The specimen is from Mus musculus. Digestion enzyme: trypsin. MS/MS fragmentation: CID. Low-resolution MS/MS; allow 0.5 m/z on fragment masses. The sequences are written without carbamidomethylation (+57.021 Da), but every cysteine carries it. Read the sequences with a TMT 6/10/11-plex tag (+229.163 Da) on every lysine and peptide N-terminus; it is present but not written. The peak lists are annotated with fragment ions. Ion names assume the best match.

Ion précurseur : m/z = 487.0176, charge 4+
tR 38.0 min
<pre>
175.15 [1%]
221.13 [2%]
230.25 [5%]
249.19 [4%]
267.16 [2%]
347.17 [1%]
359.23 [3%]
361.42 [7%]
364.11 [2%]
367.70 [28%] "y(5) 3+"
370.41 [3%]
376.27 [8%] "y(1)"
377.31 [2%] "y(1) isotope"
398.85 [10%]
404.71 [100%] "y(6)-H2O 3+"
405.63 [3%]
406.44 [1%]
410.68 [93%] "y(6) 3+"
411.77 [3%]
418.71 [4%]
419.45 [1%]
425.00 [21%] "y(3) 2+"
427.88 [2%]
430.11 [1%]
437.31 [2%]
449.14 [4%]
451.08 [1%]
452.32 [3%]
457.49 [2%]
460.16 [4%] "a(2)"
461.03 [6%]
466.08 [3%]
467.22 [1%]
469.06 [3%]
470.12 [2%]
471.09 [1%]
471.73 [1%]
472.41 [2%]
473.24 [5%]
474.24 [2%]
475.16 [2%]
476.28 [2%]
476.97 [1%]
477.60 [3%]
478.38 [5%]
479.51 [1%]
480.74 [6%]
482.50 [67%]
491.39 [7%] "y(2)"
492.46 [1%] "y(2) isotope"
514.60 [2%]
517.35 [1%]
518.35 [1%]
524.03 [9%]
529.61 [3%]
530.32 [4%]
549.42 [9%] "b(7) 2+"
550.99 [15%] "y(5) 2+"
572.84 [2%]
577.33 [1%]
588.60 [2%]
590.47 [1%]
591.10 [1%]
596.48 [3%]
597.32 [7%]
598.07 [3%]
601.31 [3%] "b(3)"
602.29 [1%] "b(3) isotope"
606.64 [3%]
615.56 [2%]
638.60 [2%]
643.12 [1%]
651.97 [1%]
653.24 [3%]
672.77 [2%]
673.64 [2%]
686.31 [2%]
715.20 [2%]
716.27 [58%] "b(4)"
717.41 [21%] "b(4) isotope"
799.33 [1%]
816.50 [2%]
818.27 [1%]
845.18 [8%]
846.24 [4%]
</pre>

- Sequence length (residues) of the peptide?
  A total of 10 residues.

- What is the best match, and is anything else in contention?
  {"EELDEHDKDK": "very high"}

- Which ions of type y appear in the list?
  y1, y2, y3, y5 and y6.

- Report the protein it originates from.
  Thyroid hormone receptor-associated protein 3 (Thrap3, Q569Z6), residues 425 to 434.